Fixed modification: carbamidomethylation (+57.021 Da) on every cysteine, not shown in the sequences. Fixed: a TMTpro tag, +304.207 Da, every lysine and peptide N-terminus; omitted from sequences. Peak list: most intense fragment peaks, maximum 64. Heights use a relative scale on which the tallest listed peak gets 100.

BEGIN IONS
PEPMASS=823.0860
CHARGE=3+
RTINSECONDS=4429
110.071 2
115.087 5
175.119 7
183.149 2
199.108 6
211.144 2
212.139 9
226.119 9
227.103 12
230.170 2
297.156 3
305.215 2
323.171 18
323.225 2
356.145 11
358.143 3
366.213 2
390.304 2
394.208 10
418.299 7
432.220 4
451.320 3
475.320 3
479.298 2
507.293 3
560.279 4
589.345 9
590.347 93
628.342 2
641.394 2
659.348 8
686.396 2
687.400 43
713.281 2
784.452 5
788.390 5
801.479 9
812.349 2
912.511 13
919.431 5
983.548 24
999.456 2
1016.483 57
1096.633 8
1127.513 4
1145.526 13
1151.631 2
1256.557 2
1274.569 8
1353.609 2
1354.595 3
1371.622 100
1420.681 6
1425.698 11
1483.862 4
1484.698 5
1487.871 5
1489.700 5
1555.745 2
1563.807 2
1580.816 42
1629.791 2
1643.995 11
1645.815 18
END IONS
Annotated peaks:
y1 +R 175.119
y4 +GAE 432.220
y5 +Q 560.279
y6 +V 659.348
y7 +E 788.390
y8 +M 919.431
y9 +P 1016.483
y10 +E 1145.526
y11 +E 1274.569
y12 +P 1371.622
y13 +L 1484.698
y14 +A 1555.745
b1 +I 418.299
b2 +G 475.320
b3 +D 590.347
b4 +P 687.400
b5 +P 784.452
b6 +Q 912.511
b7 +A 983.548
b8 +L 1096.633
y9-NH3 999.456
y10-H2O 1127.513
y11-H2O 1256.557
y12-H2O 1353.609
y12-NH3 1354.595
a1 390.304
int(LP-CO) 183.149
int(PE-CO) 199.108
int(LP) 211.144
int(PQ) 226.119
int(PE) 227.103
int(PQA) 297.156
int(PPQ) 323.171
int(PEE) 356.145
int(EPM) 358.143
int(PPQA) 394.208
int(PPQAL) 507.293
int(PEEPME) 713.281
tag ion 305.215
Ranked matches:
  IGDPPQALPEEPMEVQGAER: 0.99
Modifications: only the fixed ones; Formula: C100[13C]7H172N26[15N]2O36S; Precursor mass error: -1.0 ppm; Bond coverage: 17 of 19; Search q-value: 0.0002; Precursor neutral mass: 2466.236 Da

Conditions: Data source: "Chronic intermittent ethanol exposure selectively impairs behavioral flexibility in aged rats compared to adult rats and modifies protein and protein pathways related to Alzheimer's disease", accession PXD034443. Sample source (organism): Rattus norvegicus. Proteins were proteolysed with trypsin. MS/MS acquired on Q Exactive HF.